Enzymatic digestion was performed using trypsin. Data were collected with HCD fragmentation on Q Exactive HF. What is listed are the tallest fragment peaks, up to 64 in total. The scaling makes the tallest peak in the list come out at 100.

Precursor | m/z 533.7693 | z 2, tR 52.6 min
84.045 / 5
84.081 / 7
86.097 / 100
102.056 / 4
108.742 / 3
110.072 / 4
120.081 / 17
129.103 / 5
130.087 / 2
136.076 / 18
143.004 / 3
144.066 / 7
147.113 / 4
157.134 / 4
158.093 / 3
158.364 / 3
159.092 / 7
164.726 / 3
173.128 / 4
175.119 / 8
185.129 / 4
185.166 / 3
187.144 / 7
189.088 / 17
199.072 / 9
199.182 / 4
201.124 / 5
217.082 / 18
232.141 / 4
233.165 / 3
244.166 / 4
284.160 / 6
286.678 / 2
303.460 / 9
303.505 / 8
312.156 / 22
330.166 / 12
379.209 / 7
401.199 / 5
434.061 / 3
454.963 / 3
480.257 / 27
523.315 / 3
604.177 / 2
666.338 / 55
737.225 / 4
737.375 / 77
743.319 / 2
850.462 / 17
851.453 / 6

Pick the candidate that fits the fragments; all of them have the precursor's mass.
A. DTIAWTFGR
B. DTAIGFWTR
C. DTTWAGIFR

A.

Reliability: very strong
Identified fragments:
175.119 → y_1 +R
232.141 → y_2 +G
379.209 → y_3 +F
480.257 → y_4 +T
666.338 → y_5 +W
737.375 → y_6 +A
850.462 → y_7 +I
217.082 → b_2 +DT
330.166 → b_3 +I
401.199 → b_4 +A
158.093 → y_1-17
199.072 → b_2-18
312.156 → b_3-18
189.088 → a_2
157.134 → internal IA-28
185.129 → internal IA
86.097 → imm. L/I
120.081 → imm. F
159.092 → imm. W